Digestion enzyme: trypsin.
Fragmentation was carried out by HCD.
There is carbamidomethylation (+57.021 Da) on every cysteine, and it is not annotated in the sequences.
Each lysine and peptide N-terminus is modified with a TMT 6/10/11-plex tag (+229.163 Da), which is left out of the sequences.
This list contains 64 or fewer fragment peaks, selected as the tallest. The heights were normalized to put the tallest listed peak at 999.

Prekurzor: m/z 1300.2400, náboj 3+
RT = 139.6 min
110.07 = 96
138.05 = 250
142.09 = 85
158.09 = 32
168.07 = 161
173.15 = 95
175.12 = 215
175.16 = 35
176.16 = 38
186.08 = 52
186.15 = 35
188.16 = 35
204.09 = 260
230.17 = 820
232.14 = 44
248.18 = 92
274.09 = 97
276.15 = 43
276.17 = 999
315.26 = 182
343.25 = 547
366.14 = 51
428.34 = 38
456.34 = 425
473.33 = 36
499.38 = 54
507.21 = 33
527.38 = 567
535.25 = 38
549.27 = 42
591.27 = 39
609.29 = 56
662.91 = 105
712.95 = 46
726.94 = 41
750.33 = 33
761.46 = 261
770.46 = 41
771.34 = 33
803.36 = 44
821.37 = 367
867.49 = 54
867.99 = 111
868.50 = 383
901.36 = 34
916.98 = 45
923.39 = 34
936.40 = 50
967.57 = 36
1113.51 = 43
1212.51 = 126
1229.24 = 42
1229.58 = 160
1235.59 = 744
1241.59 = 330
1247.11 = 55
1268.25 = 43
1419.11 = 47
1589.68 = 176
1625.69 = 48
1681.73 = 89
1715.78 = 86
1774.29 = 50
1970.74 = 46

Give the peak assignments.
110.07 immonium H, 158.09 y1-NH3, 175.12 y1, 230.17 whole tag, 276.17 y2, 315.26 a1, 343.25 b1, 428.34 a2, 456.34 b2, 499.38 a3, 527.38 b3, 535.25 y5, 662.91 b8++, 726.94 b9++, 750.33 y7, 761.46 b10-H3PO4++, 803.36 y8-H2O, 821.37 y8, 867.49 b12-H3PO4++, 867.99 b12-H3PO4++ iso1, 868.50 b6, 936.40 y9, 967.57 b7, 1212.51 y11

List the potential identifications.
#1 LLAPEDVKQS(ph)PDEFCHS(ph)DFEDASQGSDTR: 0.99